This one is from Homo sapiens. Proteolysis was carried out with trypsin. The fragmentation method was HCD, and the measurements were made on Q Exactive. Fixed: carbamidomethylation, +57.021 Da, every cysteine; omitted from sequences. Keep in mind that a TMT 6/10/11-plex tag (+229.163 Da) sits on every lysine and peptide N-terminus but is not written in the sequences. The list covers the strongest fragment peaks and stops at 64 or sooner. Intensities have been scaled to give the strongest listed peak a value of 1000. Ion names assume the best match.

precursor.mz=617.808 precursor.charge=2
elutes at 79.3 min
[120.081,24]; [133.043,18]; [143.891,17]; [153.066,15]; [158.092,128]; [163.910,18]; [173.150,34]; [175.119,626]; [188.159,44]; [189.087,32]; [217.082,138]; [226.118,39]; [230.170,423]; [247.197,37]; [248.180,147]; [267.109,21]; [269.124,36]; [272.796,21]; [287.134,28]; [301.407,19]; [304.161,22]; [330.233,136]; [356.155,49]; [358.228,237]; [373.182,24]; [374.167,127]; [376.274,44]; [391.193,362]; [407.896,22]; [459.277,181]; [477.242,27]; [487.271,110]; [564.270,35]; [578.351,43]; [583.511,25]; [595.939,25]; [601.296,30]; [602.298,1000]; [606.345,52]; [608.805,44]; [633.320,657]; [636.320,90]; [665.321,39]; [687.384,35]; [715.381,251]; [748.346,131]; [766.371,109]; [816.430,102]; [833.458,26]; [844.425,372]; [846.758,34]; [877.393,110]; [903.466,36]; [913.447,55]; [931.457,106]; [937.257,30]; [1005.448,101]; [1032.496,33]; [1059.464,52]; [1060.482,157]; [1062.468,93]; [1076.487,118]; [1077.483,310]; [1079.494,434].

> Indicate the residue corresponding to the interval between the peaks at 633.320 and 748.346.
The observed gap, 115.026, agrees with the residue mass of aspartate (D), 115.027.

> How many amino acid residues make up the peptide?
8 residues long.

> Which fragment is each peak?
y(1) 175.119, y(2) 304.161, y(3) 391.193, y(5) 633.320, y(6) 748.346, y(7) 877.393, b(1) 358.228, b(2) 487.271, b(3) 602.298, b(4) 715.381, b(5) 844.425, b(6) 931.457, y(1)-NH3 158.092, y(2)-NH3 287.134, y(3)-H2O 373.182, y(3)-NH3 374.167, b(6)-H2O 913.447, a(1) 330.233, a(2) 459.277, a(4) 687.384, a(5) 816.430, a(6) 903.466, precursor-H2O²⁺ 608.805, int(ES-CO) 189.087, int(ES) 217.082, intact tag 230.170

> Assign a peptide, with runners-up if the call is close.
QEDLESER
Certainty: confident, 99%